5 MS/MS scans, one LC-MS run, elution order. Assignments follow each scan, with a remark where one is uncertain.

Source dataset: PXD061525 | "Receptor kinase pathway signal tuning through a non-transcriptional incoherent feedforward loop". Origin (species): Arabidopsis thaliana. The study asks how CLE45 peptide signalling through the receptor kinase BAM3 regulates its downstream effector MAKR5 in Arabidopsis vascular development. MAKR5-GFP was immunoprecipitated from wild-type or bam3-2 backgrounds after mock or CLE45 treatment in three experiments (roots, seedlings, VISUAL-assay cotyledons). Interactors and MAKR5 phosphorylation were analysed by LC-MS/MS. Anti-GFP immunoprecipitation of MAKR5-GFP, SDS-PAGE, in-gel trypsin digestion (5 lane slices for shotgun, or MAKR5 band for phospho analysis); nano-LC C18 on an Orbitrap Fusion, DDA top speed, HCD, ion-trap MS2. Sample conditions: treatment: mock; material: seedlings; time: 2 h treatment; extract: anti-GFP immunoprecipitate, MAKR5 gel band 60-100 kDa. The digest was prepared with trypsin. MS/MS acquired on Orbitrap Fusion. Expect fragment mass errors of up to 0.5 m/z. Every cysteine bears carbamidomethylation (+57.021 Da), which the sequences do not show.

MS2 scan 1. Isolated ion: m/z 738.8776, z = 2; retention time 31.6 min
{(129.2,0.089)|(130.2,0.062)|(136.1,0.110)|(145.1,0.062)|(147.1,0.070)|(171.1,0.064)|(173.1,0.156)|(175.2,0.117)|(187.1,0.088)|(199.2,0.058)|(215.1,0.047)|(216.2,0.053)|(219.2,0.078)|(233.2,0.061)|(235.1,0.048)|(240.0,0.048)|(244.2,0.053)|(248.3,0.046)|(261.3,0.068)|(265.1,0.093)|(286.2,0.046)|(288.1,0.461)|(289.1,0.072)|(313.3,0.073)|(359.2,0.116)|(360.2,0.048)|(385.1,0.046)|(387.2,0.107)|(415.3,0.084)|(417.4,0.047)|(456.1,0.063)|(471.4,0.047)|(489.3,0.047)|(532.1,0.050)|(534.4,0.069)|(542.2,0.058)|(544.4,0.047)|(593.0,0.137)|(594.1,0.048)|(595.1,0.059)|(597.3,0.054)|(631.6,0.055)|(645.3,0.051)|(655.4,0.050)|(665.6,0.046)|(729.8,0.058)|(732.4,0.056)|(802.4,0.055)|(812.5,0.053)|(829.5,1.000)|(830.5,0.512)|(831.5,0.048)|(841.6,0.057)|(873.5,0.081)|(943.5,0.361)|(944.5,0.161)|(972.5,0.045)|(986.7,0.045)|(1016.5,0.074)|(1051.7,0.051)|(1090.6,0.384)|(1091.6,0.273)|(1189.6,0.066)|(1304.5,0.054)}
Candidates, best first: {"EYPTLAFHASVNK": 0.90}
Matched intensity: 14%
Bonds covered: 8 of 12
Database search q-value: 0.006
Observed mass: 1475.741 Da
Ions assigned:
y11²⁺	593.0
immonium Y	136.1
a2	265.1
y1-H2O	129.2
y8	873.5
y1	147.1
y2	261.3
prec-H2O²⁺	729.8
y7	802.4
y2-NH3	244.2
y6	655.4
y10²⁺	544.4
y9	986.7

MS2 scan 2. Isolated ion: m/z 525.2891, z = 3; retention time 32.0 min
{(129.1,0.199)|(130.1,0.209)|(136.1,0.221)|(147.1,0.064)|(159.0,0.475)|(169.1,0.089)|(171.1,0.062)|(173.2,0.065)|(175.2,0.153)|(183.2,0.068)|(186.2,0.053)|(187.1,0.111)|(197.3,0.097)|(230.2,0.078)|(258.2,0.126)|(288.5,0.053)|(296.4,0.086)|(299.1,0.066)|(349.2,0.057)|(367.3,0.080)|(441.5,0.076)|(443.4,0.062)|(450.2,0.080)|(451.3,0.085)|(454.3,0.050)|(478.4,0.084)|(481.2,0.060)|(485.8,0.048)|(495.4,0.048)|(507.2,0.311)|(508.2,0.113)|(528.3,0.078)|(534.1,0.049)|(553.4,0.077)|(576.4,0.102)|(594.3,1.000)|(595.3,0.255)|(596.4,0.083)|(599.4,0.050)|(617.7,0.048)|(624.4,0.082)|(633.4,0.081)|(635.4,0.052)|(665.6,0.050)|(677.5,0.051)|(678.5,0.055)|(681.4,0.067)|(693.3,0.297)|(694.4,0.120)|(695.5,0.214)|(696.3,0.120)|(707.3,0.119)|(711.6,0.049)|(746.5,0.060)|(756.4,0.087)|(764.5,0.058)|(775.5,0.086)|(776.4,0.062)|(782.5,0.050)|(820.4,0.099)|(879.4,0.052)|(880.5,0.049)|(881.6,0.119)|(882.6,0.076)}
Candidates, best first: unknown
Observed mass: 1572.845 Da

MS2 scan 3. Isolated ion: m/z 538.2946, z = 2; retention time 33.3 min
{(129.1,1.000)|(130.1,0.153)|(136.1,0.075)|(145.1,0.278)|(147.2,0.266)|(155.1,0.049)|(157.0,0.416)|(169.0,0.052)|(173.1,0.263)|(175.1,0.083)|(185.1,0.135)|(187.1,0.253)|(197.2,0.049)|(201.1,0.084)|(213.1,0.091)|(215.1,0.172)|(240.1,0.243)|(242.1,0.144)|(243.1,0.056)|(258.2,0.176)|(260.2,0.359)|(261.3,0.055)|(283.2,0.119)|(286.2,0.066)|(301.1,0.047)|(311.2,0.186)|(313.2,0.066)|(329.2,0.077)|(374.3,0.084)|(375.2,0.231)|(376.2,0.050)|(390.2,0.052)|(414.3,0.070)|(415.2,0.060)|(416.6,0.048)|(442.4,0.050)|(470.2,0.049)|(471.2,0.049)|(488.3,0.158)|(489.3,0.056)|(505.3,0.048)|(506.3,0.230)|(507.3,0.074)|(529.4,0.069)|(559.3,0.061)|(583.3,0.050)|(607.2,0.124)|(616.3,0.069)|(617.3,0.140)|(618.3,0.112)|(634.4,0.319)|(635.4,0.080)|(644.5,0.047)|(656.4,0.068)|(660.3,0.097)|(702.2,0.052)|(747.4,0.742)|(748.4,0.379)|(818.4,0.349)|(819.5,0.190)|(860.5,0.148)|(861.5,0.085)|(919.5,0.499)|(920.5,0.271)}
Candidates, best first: unknown
Observed mass: 1074.575 Da

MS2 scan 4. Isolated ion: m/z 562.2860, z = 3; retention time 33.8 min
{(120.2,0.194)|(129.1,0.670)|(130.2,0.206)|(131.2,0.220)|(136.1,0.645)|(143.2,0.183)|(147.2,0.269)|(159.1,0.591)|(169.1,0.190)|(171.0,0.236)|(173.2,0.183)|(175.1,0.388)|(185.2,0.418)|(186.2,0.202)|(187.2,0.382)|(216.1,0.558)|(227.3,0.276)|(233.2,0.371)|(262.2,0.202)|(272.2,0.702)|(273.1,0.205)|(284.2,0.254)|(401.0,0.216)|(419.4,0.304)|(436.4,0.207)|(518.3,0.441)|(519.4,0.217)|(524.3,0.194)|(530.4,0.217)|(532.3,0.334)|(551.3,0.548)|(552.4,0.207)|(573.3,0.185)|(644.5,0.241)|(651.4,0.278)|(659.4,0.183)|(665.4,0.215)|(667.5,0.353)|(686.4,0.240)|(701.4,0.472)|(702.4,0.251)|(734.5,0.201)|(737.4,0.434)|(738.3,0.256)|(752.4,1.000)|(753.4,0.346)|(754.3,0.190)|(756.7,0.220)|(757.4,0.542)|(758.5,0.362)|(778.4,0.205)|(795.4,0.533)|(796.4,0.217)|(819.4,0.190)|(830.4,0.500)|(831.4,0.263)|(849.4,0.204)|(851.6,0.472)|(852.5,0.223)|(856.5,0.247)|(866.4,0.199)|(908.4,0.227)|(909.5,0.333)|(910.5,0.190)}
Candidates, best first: {"LFKFDPAESVDSTTK": 0.99}
Matched intensity: 19%
Bonds covered: 6 of 14
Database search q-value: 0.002
Observed mass: 1683.836 Da
Ions assigned:
y1-H2O	129.1
y5	551.3
y7	737.4
a2	233.2
b5	651.4
y1	147.2
y7 iso1	738.3
y4	436.4
y5 iso1	552.4
y8	866.4
immonium F	120.2
b7	819.4

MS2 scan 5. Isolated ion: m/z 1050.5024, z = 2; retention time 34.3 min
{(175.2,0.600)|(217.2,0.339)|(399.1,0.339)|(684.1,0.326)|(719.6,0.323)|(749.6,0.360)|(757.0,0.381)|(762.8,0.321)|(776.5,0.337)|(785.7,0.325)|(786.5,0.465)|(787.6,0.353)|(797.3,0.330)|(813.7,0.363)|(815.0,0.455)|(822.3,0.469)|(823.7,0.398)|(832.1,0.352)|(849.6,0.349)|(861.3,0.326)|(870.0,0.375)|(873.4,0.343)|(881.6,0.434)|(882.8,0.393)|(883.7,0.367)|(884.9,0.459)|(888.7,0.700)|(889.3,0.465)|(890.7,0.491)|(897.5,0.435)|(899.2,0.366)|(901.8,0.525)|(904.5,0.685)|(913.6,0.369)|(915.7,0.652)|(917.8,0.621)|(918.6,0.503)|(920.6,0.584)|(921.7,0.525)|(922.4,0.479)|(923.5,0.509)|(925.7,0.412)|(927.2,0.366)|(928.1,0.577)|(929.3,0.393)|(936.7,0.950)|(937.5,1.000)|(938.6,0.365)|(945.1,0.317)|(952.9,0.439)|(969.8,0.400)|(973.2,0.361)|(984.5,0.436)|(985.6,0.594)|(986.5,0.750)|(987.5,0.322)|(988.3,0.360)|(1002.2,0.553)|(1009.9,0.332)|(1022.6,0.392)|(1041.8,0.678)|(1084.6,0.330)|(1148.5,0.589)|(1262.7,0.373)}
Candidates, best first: none found
Observed mass: 2098.990 Da